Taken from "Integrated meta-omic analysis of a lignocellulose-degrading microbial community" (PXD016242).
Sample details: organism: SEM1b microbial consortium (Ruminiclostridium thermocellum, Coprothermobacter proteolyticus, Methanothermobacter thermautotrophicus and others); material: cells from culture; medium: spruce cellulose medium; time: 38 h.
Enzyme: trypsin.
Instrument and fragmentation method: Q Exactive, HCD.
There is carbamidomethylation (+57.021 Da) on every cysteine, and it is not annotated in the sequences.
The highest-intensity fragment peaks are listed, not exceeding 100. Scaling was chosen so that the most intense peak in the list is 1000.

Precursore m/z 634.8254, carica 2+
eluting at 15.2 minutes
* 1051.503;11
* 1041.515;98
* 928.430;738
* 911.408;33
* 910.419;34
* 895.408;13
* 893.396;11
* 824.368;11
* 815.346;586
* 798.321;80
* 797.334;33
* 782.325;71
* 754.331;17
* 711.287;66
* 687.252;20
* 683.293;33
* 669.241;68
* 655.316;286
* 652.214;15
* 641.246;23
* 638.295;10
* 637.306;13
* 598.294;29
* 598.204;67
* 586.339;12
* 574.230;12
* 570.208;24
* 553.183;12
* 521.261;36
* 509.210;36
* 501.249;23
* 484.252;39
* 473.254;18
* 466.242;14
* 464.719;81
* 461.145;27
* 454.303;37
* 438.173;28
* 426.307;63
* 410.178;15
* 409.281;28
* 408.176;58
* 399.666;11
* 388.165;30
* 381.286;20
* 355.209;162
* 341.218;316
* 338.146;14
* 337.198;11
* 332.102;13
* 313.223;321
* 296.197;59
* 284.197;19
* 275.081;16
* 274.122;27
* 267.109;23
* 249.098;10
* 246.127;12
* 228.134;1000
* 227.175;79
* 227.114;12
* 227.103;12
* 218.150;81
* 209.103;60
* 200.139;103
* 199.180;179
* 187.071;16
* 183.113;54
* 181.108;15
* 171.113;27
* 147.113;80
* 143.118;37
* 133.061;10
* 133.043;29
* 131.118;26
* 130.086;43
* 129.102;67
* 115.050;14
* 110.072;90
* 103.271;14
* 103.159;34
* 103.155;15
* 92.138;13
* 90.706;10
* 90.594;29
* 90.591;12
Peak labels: y1 +K = 147.113; y2 +A = 218.150; y3 +H = 355.209; y4 +E = 484.252; y5 +N = 598.294; y6 +G = 655.316; y7 +C = 815.346; y7++ = 408.176; y8 +L = 928.430; y8++ = 464.719; y9 +I = 1041.515; y9++ = 521.261; b2 +GG = 115.050; b3 +L = 228.134; b4 +I = 341.218; b5 +L = 454.303; b10 = 1051.503; y1-H2O = 129.102; y1-NH3 = 130.086; y3-H2O = 337.198; y4-H2O = 466.242; y6-H2O = 637.306; y6-NH3 = 638.295; y7-H2O = 797.334; y7-NH3 = 798.321; y7-NH3++ = 399.666; y8-H2O = 910.419; y8-NH3 = 911.408; a3 = 200.139; a4 = 313.223; a5 = 426.307; int. GL-CO = 143.118; int. GL = 171.113; int. HA-CO = 181.108; int. LI-CO = 199.180; int. HA = 209.103; int. LI = 227.175; int. LC-CO = 246.127; int. EH-H2O = 249.098; int. EH = 267.109; int. LC = 274.122; int. GLI = 284.197; int. CGN = 332.102; int. EHA = 338.146; int. GNEH = 438.173; int. CGNE = 461.145; H immonium = 110.072; C(cam) immonium = 133.043
Candidate sequences:
1. GGLILCGNEHAK: 0.99
Modifications: only the fixed ones | Theoretical neutral mass: 1267.6343 Da | Mass error: +1.5 ppm | Explained intensity: 84% | Backbone bonds with an ion: 10 of 11 | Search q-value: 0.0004 | Species: Acetivibrio thermocellus | Measured neutral mass: 1267.636 Da | Order not shown by the fragments: none